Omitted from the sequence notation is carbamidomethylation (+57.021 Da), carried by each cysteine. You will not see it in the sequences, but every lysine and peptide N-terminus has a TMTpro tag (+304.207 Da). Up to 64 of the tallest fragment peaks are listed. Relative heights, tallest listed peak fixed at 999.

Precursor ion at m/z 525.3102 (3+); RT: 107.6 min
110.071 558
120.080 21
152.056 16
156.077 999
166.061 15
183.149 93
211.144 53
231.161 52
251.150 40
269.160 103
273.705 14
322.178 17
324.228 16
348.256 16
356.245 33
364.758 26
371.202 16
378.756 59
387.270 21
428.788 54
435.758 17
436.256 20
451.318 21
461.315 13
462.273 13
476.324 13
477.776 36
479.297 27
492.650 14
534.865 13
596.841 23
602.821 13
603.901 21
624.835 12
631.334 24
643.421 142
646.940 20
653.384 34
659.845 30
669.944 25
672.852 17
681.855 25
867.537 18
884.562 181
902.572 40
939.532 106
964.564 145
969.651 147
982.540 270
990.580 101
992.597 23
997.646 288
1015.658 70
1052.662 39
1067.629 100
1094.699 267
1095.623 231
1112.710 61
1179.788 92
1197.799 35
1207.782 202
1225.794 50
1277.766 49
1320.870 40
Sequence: RLS(+79.97)LQLPILH - almost certain, 99%
Theoretical neutral mass: 1572.9078 Da
Matched intensity: 71%
From protein: Gamma-aminobutyric acid type B receptor subunit 2 (Gabbr2, O88871)
Residues: 890-899
Protein's organism: Rattus norvegicus
Measured neutral mass: 1572.909 Da
Peptide ends: one end was not made by the enzyme
Order not shown by the fragments: L2-S3, L4-Q5
Ions assigned: 156.077 = y1; 269.160 = y2; 479.297 = y4; 461.315 = b1; 231.161 = b1^2; 371.202 = b3^2; 982.540 = b5; 1095.623 = b6; 596.841 = b7^2; 653.384 = b8^2; 251.150 = y2-H2O; 643.421 = b3-H3PO4; 378.756 = b4-H3PO4^2; 884.562 = b5-H3PO4; 997.646 = b6-H3PO4; 1094.699 = b7-H3PO4; 1207.782 = b8-H3PO4; 1320.870 = b9-H3PO4; 1067.629 = a6; 492.650 = parent-H3PO4^3; 183.149 = internal-LP-CO; 211.144 = internal-LP; 324.228 = internal-LPI; 110.071 = imm H

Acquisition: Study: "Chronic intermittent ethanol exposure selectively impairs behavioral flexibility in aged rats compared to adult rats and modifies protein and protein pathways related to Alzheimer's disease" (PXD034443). This one is from Rattus norvegicus. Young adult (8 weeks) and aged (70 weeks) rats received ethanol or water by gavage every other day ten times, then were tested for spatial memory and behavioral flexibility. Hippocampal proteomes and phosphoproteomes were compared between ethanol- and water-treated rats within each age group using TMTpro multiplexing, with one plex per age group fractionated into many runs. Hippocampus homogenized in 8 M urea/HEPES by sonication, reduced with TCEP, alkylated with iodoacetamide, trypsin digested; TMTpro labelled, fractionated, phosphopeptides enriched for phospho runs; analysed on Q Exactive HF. The sample: material: hippocampus; time: young adult (8 weeks old at start); extract: phosphopeptide enrichment; tmt mix: ethanol gavage and water gavage rats; fraction: 10. The protein sample was treated with trypsin for digestion. Instrument: Q Exactive HF.